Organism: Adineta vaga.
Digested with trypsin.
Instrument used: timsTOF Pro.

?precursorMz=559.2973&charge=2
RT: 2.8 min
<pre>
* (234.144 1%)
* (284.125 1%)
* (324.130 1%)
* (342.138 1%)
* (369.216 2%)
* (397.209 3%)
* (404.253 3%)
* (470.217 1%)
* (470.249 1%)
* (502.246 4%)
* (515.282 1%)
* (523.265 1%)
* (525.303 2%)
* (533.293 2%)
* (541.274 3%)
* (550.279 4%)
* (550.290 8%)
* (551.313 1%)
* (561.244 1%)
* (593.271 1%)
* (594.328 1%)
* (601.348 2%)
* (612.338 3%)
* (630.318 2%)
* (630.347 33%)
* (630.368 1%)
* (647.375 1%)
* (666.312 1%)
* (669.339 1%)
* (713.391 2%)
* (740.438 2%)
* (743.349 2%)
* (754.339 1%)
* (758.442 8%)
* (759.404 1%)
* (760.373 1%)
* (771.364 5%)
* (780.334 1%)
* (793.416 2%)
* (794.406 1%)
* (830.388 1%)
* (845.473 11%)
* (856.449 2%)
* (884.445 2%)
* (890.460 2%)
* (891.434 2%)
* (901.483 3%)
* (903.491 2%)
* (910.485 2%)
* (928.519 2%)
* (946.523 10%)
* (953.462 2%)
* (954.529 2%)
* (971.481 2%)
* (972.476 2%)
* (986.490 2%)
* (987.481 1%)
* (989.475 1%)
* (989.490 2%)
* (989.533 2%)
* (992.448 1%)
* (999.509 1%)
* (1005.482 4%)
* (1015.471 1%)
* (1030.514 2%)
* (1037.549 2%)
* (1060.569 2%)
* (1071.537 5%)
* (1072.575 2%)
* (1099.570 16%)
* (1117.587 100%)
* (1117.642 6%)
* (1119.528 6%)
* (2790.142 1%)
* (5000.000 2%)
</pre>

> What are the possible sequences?
GNTSKPEGLSK (very strong, 99%)

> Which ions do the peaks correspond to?
m/z 1117.587: p+
m/z 630.347: y6+
m/z 845.473: y8+
m/z 946.523: y9+
m/z 758.442: y7+
m/z 550.290: p-H2O++
m/z 771.364: b8+
m/z 612.338: y6-H2O+
m/z 397.209: internal PEGL
m/z 404.253: y4+
m/z 884.445: b9+
m/z 953.462: b10-H2O+
m/z 856.449: a9+
m/z 1060.569: y10+
m/z 971.481: b10+
m/z 928.519: y9-H2O+
m/z 533.293: y5+
m/z 740.438: y7-H2O+
m/z 284.125: internal PEG
m/z 234.144: y2+
m/z 342.138: b4-H2O+
m/z 515.282: y5-H2O+
m/z 754.339: b8-NH3+

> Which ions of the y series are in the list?
y2, y4, y5, y6, y7, y8, y9 and y10.

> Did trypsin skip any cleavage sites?
No missed cleavages.

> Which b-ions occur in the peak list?
b8, b9 and b10.

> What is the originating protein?
Urease (EDS130_LOCUS11544, A0A814BWJ3, Adineta ricciae), residues 468 to 478; number of other genes with the same peptide: 1.